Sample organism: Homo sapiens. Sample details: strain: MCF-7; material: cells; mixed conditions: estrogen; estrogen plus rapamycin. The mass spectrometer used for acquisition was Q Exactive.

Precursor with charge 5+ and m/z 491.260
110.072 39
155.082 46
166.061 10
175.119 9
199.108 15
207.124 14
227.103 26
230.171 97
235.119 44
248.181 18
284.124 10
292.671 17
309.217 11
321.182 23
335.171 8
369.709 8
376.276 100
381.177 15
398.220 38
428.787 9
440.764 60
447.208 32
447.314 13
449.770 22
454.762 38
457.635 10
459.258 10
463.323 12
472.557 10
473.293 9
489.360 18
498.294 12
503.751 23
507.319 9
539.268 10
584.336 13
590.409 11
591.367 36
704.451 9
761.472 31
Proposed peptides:
1. (+229.16)-RES(+79.97)GPGIAPGPEPHGLTNK(+229.16), 99%
Mods: a TMT 6/10/11-plex tag on the N-terminus, phosphorylation on S3 and a TMT 6/10/11-plex tag on K19; Elemental formula: C98[13C]8H173N28[15N]2O34P; Theoretical neutral mass: 2451.2677 Da; Bonds covered: 9 of 18; From protein: Receptor tyrosine-protein kinase erbB-3 (ERBB3, P21860); Neutral mass: 2451.264 Da; Order not fixed by the main ion series: R1-G6, P9-E12, T17-N18
Fragment annotation: 110.07 = Imm-H, 155.08 = internal GP, 199.11 = internal PE-CO, 207.12 = internal PH-CO, 227.10 = internal PE, 230.17 = cleaved tag, 235.12 = internal PH, 284.12 = internal GPE, 292.67 = b3-H3PO4++, 321.18 = b4-H3PO4++, 369.71 = b5-H3PO4++, 376.28 = y1, 381.18 = internal PGPE, 398.22 = b6-H3PO4++, 440.76 = y6-H2O++, 447.21 = b6++, 449.77 = y6++, 454.76 = b7-H3PO4++, 459.26 = y11+++, 473.29 = y2-NH3, 498.29 = y7++, 503.75 = b7++, 539.27 = b8++, 584.34 = b3-H3PO4, 591.37 = y3, 704.45 = y4, 761.47 = y5